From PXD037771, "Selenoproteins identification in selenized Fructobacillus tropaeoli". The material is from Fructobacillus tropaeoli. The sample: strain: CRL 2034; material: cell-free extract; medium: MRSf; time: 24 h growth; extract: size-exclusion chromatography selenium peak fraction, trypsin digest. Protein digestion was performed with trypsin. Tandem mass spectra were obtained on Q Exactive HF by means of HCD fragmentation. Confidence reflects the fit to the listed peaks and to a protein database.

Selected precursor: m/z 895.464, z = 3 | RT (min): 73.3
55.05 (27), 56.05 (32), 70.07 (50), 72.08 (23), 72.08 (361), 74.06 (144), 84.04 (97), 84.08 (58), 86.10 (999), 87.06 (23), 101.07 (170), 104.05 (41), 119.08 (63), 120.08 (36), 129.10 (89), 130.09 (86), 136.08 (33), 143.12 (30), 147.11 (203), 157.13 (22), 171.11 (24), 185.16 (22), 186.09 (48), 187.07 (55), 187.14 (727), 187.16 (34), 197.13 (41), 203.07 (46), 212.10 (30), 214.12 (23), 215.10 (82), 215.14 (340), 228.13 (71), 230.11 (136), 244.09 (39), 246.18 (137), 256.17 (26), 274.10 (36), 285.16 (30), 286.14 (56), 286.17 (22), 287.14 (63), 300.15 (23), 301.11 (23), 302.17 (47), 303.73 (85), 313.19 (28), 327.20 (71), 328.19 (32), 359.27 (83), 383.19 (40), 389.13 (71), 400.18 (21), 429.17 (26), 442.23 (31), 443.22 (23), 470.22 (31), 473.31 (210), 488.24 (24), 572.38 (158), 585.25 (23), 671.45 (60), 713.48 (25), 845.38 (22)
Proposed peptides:
#1 TISDADQGGLVDALTQGADNAVVNLVK - fairly confident, 90%
PTMs: none | Calculated monoisotopic mass: 2683.3665 Da | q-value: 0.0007 | Taxon: Fructobacillus tropaeoli | Neutral mass: 2683.370 Da
Identified fragments: 147.11 -> y1; 74.06 -> y1++; 246.18 -> y2; 359.27 -> y3; 473.31 -> y4; 572.38 -> y5; 671.45 -> y6; 215.14 -> b2; 302.17 -> b3; 488.24 -> b5; 129.10 -> y1-H2O; 130.09 -> y1-NH3; 197.13 -> b2-H2O; 470.22 -> b5-H2O; 585.25 -> b6-H2O; 187.14 -> a2; 143.12 -> internal-GL-CO; 171.11 -> internal-GL; 186.09 -> internal-QG; 187.07 -> internal-DA; 203.07 -> internal-SD; 212.10 -> internal-TQ-H2O; 214.12 -> internal-VN; 215.10 -> internal-VD; 228.13 -> internal-NL; 230.11 -> internal-TQ; 244.09 -> internal-DQ; 274.10 -> internal-SDA; 285.16 -> internal-NAV; 286.14 -> internal-VDA; 286.17 -> internal-ALT; 287.14 -> internal-TQG; 300.15 -> internal-DAL; 301.11 -> internal-DQG; 313.19 -> internal-VVN; 327.20 -> internal-VNL; 328.19 -> internal-LVD; 389.13 -> internal-SDAD; 400.18 -> internal-DNAV; 72.08 -> immonium V; 84.04 -> immonium Q-NH3; 84.08 -> immonium K-NH3; 86.10 -> immonium L/I; 87.06 -> immonium N; 101.07 -> immonium Q